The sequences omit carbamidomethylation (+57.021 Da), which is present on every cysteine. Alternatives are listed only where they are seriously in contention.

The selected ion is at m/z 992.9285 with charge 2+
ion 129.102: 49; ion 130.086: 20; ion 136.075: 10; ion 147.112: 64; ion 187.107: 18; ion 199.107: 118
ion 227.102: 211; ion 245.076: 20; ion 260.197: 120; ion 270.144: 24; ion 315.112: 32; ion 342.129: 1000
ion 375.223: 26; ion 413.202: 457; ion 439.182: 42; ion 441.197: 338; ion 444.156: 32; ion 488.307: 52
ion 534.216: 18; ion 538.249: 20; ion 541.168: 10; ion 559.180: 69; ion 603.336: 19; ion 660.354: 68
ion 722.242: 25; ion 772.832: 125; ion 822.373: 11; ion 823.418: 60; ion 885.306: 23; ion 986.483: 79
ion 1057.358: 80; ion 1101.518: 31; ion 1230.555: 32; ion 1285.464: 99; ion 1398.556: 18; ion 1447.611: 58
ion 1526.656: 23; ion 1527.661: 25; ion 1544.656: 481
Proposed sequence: PEDVPGCEDYYGDLDLK (99%)
Molecular formula: C86H125N19O33S; Precursor error: +0.8 ppm; Explained intensity: 92%; Bond coverage: 14 of 16; Precursor neutral mass: 1983.842 Da
Peaks accounted for:
b3+ 342.129
y13+ 1544.656
a4+ 413.202
b4+ 441.197
b2+ 227.102
y13++ 772.832
y2+ 260.197
a2+ 199.107
y8+ 986.483
int PGCED 559.180
y6+ 660.354
y1+ 147.112
y7+ 823.418
y12+ 1447.611
y4+ 488.307
y1-H2O+ 129.102
int PGC 315.112
int PGCE 444.156
y10+ 1230.555
y9+ 1101.518
y3+ 375.223
y13-H2O+ isotope 1527.661
int PGCEDY 722.242
y13-H2O+ 1526.656
int ED 245.076
b5+ 538.249
y1-NH3+ 130.086
y5+ 603.336
y14++ 822.373
imm Y 136.075

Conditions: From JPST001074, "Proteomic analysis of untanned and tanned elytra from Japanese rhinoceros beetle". The sample was digested using trypsin.